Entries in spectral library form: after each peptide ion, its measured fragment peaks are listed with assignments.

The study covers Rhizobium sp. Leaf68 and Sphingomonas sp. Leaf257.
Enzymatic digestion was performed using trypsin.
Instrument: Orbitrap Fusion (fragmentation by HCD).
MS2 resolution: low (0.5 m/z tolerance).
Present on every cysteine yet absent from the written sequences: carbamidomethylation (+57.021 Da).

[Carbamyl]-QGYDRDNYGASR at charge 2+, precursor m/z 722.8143
136.10	1	immonium Y
158.05	2	?
172.06	2	b1
175.09	5	y1
229.06	1	b2
245.09	2	?
347.13	2	?
375.23	1	?
390.22	2	y4
419.15	1	?
436.23	13	?
437.23	1	?
469.80	17	y8++
534.29	1	?
548.17	1	?
553.31	2	y5
600.75	1	?
637.27	1	?
662.42	2	?
663.34	2	b5
667.34	6	y6
668.29	2	y6 isotope
679.32	12	?
680.30	4	?
683.87	6	?
692.58	31	?
693.34	12	?
701.49	84	?
705.40	13	?
706.26	3	?
714.43	100	?
715.43	2	?
735.25	2	?
761.31	1	?
764.35	1	y7-H2O
778.33	3	b6
782.37	3	y7
1036.53	2	?
Estimated probability: 0.90

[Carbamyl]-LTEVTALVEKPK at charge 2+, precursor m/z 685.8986
129.13	8	a1 or y1-H2O
142.10	3	?
143.11	3	?
157.02	5	b1
171.08	3	?
173.08	3	?
175.09	3	?
187.18	7	?
197.13	13	?
213.16	3	?
215.09	9	?
227.18	3	y2-NH3
231.10	2	?
240.11	6	b2-H2O
244.18	6	y2
258.12	4	b2
268.15	29	?
269.08	2	?
272.15	19	?
284.21	3	?
286.19	12	?
339.34	2	?
340.25	3	?
357.26	22	y6++
358.23	3	?
367.23	6	?
369.15	11	b3-H2O
372.27	3	y3
381.23	6	?
385.26	31	?
387.15	8	b3
399.23	3	?
437.29	9	?
453.31	3	?
466.31	3	?
480.31	3	?
486.25	4	b4
493.86	4	?
498.28	3	?
501.31	4	y4
514.41	2	?
557.32	3	y10++
569.28	3	b5-H2O
600.30	6	y5
608.01	5	y11++
613.45	6	?
640.37	5	b6-H2O
641.40	2	b6-H2O isotope
655.33	4	?
664.49	4	?
677.28	4	?
713.49	5	y6
776.41	3	?
784.52	6	y7
856.49	4	?
873.50	100	?
874.48	23	?
885.58	14	y8
886.60	3	y8 isotope
984.64	6	y9
986.55	18	?
987.55	4	?
1085.61	4	?
1156.66	2	?
Estimated probability: 0.85

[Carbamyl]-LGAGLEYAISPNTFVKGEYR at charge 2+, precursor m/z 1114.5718
120.05	19	immonium F
128.97	19	?
136.05	23	immonium Y
157.02	23	b1
159.00	14	?
175.22	17	y1
199.17	19	?
212.21	15	?
213.96	13	b2
271.04	13	?
285.06	27	b3
298.16	13	?
325.05	15	?
338.22	31	y2
342.20	100	b4
405.52	15	?
412.08	15	?
428.38	16	?
438.05	15	?
454.35	18	?
455.23	51	b5
456.23	15	b5 isotope
524.16	42	y4
541.29	17	?
546.33	15	?
563.19	14	?
584.31	46	b6
591.16	14	?
629.33	15	?
642.83	16	?
661.46	16	?
662.37	14	?
696.64	15	?
700.30	13	?
701.33	14	?
741.53	16	y13++
747.36	34	b7
757.54	13	?
775.45	21	?
823.13	31	y14++
841.92	14	?
854.66	13	?
887.74	14	?
888.59	13	?
913.64	17	?
934.39	14	?
937.77	14	?
944.68	15	?
951.35	18	?
972.71	25	y17++
978.93	14	?
984.59	15	?
1030.40	16	?
1035.55	13	?
1036.87	38	y19++
1047.64	13	?
1058.32	13	?
1065.79	34	?
1082.21	13	?
1092.92	23	?
1093.57	26	?
1105.46	14	precursor-H2O++
1106.33	31	?
1297.62	17	y11
Estimated probability: 0.90